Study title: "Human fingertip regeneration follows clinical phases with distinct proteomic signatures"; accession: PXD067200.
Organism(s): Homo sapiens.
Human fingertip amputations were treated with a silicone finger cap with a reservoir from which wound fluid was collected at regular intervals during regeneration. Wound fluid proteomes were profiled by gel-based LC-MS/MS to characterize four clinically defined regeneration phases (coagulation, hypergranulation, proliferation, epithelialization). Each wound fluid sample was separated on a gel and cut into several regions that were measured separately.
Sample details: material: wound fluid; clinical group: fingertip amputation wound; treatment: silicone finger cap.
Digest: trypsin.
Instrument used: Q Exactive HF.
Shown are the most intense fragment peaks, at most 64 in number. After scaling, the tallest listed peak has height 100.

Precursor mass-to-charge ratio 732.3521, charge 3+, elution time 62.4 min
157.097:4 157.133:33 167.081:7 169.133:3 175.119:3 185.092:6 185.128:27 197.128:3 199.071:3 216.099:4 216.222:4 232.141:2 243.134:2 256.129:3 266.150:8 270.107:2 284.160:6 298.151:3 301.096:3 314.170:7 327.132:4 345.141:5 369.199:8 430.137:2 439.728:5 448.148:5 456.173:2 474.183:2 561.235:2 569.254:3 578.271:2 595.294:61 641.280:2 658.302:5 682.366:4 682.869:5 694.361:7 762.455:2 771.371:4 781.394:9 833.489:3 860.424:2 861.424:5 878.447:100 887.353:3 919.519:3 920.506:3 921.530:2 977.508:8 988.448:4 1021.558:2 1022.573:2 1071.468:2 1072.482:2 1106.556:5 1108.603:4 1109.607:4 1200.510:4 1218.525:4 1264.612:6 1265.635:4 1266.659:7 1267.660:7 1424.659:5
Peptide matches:
* ALESQELC[Carbamidomethyl]GTEVPSVPEHGR | very high, 99%
Modified residues: carbamidomethylation on C8 | Elemental formula: C91H147N27O34S | Mass error: +0.9 ppm | Matched intensity: 79% | Backbone bonds with an ion: 14 of 19 | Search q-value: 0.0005 | Source protein: Alpha-2-macroglobulin (A2M, P01023) | Termini: one end was not made by the enzyme | Residues whose order the peaks leave open: A1-L2, S4-E6, C8-G9, P16-E17
Peak annotations:
  157.097 internal PS-CO
  157.133 a2
  167.081 internal PS-H2O
  169.133 internal VP-CO
  175.119 y1
  185.092 internal PS
  185.128 b2
  197.128 internal VP
  216.099 internal SQ
  232.141 y2
  243.134 internal LE
  266.150 internal VPS-H2O
  284.160 internal VPS
  298.151 y5²⁺
  314.170 b3
  327.132 internal ESQ-H2O
  345.141 internal ESQ
  369.199 y3
  439.728 y8²⁺
  448.148 internal C[Carbamidomethyl]GTE
  474.183 internal ESQE
  578.271 y5-NH3
  595.294 y5
  641.280 b6-NH3
  658.302 b6
  694.361 y6
  781.394 y7
  861.424 y8-NH3
  878.447 y8
  977.508 y9
  988.448 b9
  1071.468 b10-H2O
  1106.556 y10
  1200.510 b11-H2O
  1218.525 b11
  1424.659 y13